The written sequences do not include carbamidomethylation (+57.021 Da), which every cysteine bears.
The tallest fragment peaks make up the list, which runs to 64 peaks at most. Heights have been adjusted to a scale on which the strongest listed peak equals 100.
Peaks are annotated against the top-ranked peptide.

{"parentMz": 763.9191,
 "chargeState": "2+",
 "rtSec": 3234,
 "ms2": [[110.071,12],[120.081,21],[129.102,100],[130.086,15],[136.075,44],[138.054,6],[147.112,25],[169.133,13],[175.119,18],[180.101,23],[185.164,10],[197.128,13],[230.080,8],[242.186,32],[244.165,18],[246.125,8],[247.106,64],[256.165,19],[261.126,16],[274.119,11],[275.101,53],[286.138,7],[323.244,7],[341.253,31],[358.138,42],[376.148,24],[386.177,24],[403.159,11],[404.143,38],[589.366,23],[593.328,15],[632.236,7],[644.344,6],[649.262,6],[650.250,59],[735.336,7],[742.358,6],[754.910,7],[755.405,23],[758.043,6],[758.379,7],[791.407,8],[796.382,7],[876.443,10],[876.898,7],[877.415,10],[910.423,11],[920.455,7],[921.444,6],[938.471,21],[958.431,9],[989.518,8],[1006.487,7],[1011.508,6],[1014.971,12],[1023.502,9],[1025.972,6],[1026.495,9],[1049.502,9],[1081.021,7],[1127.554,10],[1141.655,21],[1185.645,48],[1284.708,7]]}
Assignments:
y1	175.119
y5	589.366
y10	1141.655
b3	386.177
b8	938.471
b8-H2O	920.455
b8-NH3	921.444
parent-H2O 2+	754.910
parent-NH3 2+	755.405
Sequences that fit: {"NRDPVQLDTLSLR": "90%"}
Elemental formula: C64H111N21O22
Mass error: +1.6 ppm
Matched intensity: 13%
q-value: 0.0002
Species: Nasonia vitripennis
Precursor neutral mass: 1525.824 Da
Order not shown by the fragments: N1-D3, P4-D8, T9-L12
Likely interfering peptide: LKVPVINVNDSVTK [z=2] - y1 147.112, b2 242.186, b3 341.253, y8 876.443, y9 989.518, y11 1185.645, y12 1284.708

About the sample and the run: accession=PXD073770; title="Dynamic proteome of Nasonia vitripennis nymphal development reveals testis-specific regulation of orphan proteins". The analysed material came from Nasonia vitripennis. The sample was digested using trypsin. Source instrument: Q Exactive HF.